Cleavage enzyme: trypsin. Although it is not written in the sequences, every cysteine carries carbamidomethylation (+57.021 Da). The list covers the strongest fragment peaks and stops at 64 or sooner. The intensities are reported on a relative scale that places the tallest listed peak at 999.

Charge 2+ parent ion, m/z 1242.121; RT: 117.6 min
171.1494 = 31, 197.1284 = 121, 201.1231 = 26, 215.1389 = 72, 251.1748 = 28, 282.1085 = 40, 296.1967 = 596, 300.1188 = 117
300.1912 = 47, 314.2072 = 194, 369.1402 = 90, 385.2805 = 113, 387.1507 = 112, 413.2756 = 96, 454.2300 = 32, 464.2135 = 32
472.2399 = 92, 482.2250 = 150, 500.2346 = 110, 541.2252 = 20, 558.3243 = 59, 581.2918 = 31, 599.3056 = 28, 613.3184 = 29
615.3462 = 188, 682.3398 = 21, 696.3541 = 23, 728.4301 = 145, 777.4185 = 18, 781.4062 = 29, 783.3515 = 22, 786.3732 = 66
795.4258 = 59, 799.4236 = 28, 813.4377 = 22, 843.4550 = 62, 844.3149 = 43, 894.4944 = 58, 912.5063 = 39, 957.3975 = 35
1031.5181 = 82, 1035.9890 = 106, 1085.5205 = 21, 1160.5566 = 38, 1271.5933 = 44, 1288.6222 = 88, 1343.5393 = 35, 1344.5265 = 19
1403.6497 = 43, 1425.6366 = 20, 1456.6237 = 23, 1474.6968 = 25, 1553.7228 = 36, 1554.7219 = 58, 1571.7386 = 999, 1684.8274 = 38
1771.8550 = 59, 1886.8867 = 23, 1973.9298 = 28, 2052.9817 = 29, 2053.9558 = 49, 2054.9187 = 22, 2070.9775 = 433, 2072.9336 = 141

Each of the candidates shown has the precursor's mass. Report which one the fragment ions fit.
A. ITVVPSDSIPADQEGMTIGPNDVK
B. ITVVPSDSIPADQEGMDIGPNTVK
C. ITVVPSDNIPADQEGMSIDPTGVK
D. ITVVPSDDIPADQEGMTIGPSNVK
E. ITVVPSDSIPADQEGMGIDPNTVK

B = ITVVPSDSIPADQEGMDIGPNTVK. b and y ions matched: 20 for A, 23 for B, 9 for C, 9 for D and 21 for E.

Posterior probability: 0.99
Fragment ions: 1571.7386 is y15, 296.1967 is b3-H2O, 2070.9775 is y20, 314.2072 is b3, 615.3462 is y6, 728.4301 is y7, 197.1284 is b2-H2O, 300.1188 is PSD internal, 385.2805 is a4, 387.1507 is PSDS internal, 500.2346 is PSDSI internal, 1035.9890 is y20++, 413.2756 is b4, 1288.6222 is y12, 1031.5181 is y10, 215.1389 is b2, 786.3732 is y15++, 843.4550 is y8, 1771.8550 is y17, 558.3243 is y5, 894.4944 is b9-H2O, 1554.7219 is y15-NH3, 2053.9558 is y20-NH3, 300.1912 is TVV internal, 1271.5933 is y12-NH3, 1403.6497 is y13, 282.1085 is PSD-H2O internal, 912.5063 is b9, 1160.5566 is y11, 1684.8274 is y16, 1553.7228 is y15-H2O, 781.4062 is b8-H2O, 1973.9298 is y19, 799.4236 is b8, 201.1231 is TV internal, 1474.6968 is y14, 1886.8867 is y18, 1085.5205 is y21++, 541.2252 is PADQE internal